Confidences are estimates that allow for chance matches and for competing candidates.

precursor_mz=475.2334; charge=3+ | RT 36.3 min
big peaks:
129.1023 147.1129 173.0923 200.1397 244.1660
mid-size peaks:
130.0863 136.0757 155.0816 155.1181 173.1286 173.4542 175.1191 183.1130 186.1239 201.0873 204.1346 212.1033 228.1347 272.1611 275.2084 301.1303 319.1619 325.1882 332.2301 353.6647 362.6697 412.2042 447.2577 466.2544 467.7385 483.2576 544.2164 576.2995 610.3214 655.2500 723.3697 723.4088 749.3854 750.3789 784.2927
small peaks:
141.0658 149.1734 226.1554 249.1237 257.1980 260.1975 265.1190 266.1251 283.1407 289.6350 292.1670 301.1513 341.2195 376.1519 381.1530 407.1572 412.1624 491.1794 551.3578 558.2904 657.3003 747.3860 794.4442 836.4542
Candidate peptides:
- AEEYHQDYLKK - 0.99
Modifications: none
Explained intensity: 36%
Cleavages seen: 6 of 10
Protein: Multifunctional fusion protein (msrB, D5RDT2)
Taxon: Fusobacterium nucleatum
Measured neutral mass: 1422.678 Da
Fragment matches: 147.11 -> y(1); 275.21 -> y(2); 551.36 -> y(4); 794.44 -> y(6); 466.25 -> y(7)(2+); 201.09 -> b(2); 129.10 -> y(1)-H2O; 130.09 -> y(1)-NH3; 257.20 -> y(2)-H2O; 173.09 -> a(2); 136.08 -> imm. Y

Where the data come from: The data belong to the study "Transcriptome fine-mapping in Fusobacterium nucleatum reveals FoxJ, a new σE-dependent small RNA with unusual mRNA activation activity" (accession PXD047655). Sample source (organism): Fusobacterium nucleatum subsp. nucleatum ATCC 23726. Digestion of the proteins employed trypsin. The instrument was Orbitrap Fusion, and the fragmentation method was HCD.